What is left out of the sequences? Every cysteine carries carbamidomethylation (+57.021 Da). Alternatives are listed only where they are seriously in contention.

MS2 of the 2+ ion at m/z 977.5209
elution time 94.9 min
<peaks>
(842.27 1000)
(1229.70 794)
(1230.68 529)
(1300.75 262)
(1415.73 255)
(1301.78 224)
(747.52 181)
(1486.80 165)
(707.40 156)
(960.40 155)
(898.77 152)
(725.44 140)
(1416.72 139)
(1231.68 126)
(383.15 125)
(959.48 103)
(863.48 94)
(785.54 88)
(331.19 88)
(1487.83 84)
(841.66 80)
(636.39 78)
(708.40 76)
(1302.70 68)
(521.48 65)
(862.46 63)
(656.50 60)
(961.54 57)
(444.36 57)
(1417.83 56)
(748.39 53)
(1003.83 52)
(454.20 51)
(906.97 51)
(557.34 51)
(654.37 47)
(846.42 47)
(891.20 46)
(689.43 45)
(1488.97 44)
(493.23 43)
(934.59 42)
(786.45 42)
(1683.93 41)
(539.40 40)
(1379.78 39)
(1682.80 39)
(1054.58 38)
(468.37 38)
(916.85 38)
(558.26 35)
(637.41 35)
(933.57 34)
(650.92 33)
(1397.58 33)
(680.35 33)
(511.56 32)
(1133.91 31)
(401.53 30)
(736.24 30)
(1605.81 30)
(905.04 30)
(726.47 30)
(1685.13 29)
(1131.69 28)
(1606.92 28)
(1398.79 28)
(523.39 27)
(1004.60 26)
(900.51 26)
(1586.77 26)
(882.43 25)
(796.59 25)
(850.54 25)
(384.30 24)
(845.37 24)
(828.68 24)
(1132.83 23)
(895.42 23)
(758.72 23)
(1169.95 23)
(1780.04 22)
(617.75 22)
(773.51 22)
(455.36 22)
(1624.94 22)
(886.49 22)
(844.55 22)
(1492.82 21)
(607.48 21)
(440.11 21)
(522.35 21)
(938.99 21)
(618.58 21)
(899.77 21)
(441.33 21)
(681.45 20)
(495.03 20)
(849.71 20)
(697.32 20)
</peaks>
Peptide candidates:
  GTLPVADAPESMEVLLGVR [0.99]
Calculated mass: 1953.0241 Da | Error: +1.6 ppm | Intensity explained: 62% | Cleavages seen: 12 of 18 | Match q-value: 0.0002 | Residues the ladder does not order: G1-T2, P4-V5, P9-M12, G17-V18
Explained peaks: 331.19 = y_3, 444.36 = y_4, 468.37 = b_5, 521.48 = b_6-H2O, 557.34 = y_5, 636.39 = b_7-H2O, 650.92 = y_12++, 654.37 = b_7, 656.50 = y_6, 697.32 = a_8, 707.40 = b_8-H2O, 725.44 = b_8, 726.47 = b_8 13C, 785.54 = y_7, 786.45 = y_7 13C, 842.27 = y_16++, 898.77 = y_17++, 933.57 = b_10-H2O, 1229.70 = y_11, 1230.68 = y_11 13C, 1300.75 = y_12, 1301.78 = y_12 13C, 1379.78 = b_14-H2O, 1415.73 = y_13, 1416.72 = y_13 13C, 1486.80 = y_14, 1487.83 = y_14 13C, 1492.82 = b_15-H2O, 1605.81 = b_16-H2O, 1606.92 = b_16-H2O 13C, 1780.04 = b_18

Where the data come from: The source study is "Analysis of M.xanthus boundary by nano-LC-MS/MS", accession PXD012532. The sample was taken from Myxococcus xanthus DK 1622. The sample: strain: DK1622; material: colony cells from interaction zone; medium: CTT agar (1.5%); pairing: wild type with wild type (non-boundary); genotype: wild type. Digestion enzyme: trypsin. Instrument: LTQ Orbitrap Velos; fragmentation: CID. Expect fragment mass errors of up to 0.5 m/z.